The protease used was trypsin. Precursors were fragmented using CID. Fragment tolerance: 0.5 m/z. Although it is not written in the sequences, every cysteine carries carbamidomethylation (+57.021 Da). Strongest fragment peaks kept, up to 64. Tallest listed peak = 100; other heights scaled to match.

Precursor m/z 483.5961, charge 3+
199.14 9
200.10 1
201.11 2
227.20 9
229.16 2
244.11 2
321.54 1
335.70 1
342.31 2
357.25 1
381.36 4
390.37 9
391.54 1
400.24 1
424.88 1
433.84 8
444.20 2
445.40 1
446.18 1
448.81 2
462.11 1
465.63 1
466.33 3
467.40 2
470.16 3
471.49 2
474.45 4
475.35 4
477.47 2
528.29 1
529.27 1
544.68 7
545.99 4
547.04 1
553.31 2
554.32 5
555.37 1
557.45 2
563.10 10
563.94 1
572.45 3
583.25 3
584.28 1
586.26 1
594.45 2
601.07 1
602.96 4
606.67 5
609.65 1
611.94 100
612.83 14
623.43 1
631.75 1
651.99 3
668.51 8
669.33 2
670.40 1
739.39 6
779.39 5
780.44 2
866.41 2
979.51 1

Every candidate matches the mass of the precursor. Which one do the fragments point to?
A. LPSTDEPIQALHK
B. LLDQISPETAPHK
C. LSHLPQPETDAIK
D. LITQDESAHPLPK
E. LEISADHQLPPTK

Selected: B, LLDQISPETAPHK.

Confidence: confident, 99%
Peak annotations: {"199.14": "a2", "227.20": "b2", "390.37": "y7++", "433.84": "y8++", "470.16": "b4", "554.32": "y10++", "602.96": "y11-H2O++", "611.94": "y11++", "651.99": "b12++", "668.51": "y12++", "779.39": "y7", "780.44": "y7 13C"}